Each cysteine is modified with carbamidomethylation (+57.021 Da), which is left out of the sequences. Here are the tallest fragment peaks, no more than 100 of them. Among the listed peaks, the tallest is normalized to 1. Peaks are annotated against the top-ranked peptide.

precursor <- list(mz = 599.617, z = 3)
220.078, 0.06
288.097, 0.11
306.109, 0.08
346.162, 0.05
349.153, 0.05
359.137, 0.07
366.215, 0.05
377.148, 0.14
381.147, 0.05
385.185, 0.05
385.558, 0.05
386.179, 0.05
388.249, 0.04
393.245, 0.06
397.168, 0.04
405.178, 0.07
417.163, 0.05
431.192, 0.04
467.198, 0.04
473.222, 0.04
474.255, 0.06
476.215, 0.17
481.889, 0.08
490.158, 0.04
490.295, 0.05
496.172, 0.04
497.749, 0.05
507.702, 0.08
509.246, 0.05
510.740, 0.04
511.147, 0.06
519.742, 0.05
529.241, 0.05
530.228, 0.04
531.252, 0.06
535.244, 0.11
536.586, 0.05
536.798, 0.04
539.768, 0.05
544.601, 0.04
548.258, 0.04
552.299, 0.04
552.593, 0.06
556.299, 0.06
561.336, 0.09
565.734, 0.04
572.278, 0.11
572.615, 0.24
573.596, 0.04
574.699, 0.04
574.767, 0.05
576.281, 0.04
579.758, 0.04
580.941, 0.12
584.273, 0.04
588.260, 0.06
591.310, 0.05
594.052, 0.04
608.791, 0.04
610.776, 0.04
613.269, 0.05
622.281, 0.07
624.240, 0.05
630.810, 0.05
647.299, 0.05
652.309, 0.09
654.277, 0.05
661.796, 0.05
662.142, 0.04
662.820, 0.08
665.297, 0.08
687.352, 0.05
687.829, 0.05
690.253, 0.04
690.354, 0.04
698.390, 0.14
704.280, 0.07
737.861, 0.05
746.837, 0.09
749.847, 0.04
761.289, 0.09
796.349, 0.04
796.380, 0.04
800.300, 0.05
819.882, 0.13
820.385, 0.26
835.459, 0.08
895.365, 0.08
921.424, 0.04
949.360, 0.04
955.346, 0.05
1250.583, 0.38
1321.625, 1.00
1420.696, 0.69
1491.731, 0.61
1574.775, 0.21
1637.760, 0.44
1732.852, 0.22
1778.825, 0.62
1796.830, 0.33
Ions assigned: 393.245 is y3 +FVK; 490.295 is y4 +P; 561.336 is y5 +A; 698.390 is y6 +H; 835.459 is y7 +H; 539.768 is y9^2 +NE; 1250.583 is y11 +GD; 1321.625 is y12 +A; 1420.696 is y13 +V; 1491.731 is y14 +A; 819.882 is y15^2 +M[Oxidation]; 306.109 is b3 +GTM[Oxidation]; 377.148 is b4 +A; 476.215 is b5 +V; 654.277 is b13^2; 531.252 is y9-17^2; 652.309 is y12-18^2; 737.861 is y14-17^2; 288.097 is b3-18; 359.137 is b4-18; 529.241 is b6-18; 349.153 is a4; 1796.830 is prec; 346.162 is internal HHA; 381.147 is internal NEH; 496.172 is internal DNEH
Putative IDs: {"GTM[Oxidation]AVAGDNEHHAPFVK": 0.99}
Molecular formula: C77H117N23O25S; Monoisotopic mass: 1795.8312 Da; Explained intensity: 45%; Bond coverage: 11 of 16; Source protein: Vacuolar amino acid transporter 7 (AVT7, P40501); Protein positions: 374-390; Residues whose order the peaks leave open: G1-T2, G7-D8, N9-E10, F15-K17

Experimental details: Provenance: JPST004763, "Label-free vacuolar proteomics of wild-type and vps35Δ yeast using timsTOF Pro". Organism(s): Saccharomyces cerevisiae. Conditions of this sample: strain: BY4741; material: isolated vacuoles; genotype: vps35 deletion; time: stationary phase. The digestion used trypsin. Data were collected on timsTOF Pro.